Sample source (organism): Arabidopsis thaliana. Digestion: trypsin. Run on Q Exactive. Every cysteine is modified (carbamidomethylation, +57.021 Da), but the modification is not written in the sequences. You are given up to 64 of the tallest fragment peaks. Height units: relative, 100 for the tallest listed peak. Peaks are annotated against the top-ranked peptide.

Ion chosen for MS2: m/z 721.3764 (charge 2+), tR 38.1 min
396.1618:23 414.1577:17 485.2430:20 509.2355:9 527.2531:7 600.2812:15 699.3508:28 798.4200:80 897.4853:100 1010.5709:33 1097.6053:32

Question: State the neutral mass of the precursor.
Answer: With 1.00728 as the proton mass, (m/z − 1.00728) × 2 = 1440.738 Da.

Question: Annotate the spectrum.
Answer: y4 = 600.2812 | y5 = 699.3508 | y6 = 798.4200 | y7 = 897.4853 | y8 = 1010.5709 | y9 = 1097.6053 | b5-H2O = 527.2531

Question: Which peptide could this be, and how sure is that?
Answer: {"ETNSLVVVDFYR": 0.99}

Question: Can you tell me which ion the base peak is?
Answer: Peak m/z 897.4853 -> y7: the last 7 residues (VVVDFYR), charge 1+.

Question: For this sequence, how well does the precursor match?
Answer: From the calculated m/z, 721.3697, an error of +9.3 ppm follows.

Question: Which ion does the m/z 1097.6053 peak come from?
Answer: The ion y9 gives the peak at m/z 1097.6053; it corresponds to the last 9 residues (SLVVVDFYR), charge 1+.

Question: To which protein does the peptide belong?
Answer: Thioredoxin-like 4, chloroplastic (At1g07700, Q9C5C5), residues 105 to 116; the same sequence is also encoded elsewhere (other genes: 2).